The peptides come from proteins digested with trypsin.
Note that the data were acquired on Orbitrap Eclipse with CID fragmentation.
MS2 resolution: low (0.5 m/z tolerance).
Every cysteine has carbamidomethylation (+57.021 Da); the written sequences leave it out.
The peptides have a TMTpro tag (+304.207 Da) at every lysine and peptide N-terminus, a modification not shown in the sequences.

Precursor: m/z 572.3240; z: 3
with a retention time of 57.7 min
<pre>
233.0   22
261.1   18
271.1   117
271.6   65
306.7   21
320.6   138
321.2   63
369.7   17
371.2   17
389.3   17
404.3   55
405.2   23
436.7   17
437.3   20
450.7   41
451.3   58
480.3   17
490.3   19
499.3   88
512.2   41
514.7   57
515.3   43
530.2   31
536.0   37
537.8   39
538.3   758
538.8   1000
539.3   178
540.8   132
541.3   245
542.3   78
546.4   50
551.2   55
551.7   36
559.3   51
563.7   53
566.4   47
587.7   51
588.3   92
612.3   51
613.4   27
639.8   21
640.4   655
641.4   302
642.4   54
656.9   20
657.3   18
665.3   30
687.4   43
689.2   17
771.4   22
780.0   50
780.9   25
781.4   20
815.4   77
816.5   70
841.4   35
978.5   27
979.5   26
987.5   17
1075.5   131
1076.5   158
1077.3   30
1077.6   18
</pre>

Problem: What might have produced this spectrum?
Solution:
1. VHVPYGAQGDIVR (prob. 99%)

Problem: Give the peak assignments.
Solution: 559.3 -> y5+; 687.4 -> y6+; 815.4 -> y8+; 978.5 -> y9+; 1075.5 -> y10+; 538.8 -> y10++; 404.3 -> b1+; 541.3 -> b2+; 271.1 -> b2++; 640.4 -> b3+; 320.6 -> b3++; 450.7 -> b5++; 514.7 -> b7++; 612.3 -> a3+; 641.4 -> b3+ isotope